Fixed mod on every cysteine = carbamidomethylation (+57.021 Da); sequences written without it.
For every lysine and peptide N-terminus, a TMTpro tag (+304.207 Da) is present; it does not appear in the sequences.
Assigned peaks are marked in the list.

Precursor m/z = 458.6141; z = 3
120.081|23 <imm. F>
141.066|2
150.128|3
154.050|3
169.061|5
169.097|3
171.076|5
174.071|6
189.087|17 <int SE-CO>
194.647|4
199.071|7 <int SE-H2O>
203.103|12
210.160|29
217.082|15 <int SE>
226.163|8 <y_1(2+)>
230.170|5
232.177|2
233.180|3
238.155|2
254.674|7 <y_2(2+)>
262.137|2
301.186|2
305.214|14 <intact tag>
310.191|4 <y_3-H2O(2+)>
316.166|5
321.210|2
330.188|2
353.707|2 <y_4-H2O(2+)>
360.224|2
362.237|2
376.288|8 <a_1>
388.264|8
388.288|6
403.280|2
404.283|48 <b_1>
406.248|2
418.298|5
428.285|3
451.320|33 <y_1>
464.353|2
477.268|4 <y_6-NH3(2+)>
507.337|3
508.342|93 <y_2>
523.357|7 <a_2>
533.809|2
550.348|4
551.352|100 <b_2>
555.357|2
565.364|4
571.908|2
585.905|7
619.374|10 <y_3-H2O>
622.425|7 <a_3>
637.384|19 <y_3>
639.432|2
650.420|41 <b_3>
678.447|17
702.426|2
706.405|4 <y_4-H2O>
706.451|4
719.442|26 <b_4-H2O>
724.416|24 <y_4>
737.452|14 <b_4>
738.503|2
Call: VFVSEGK
Certainty: high, 99%
Molecular formula: C51[13C]14H106N10[15N]4O17 | Calculated mass: 1372.8211 Da | Intensity explained: 75% | Backbone bonds with an ion: 6 of 6 | Observed mass: 1372.820 Da

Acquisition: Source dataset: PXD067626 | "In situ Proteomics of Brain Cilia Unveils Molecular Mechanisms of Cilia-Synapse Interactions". Sample: Mus musculus. Recorded for this sample: extract: streptavidin-enriched biotinylated proteins; fraction: fraction 8. The protein sample was treated with trypsin for digestion. MS2 fragmentation method: HCD.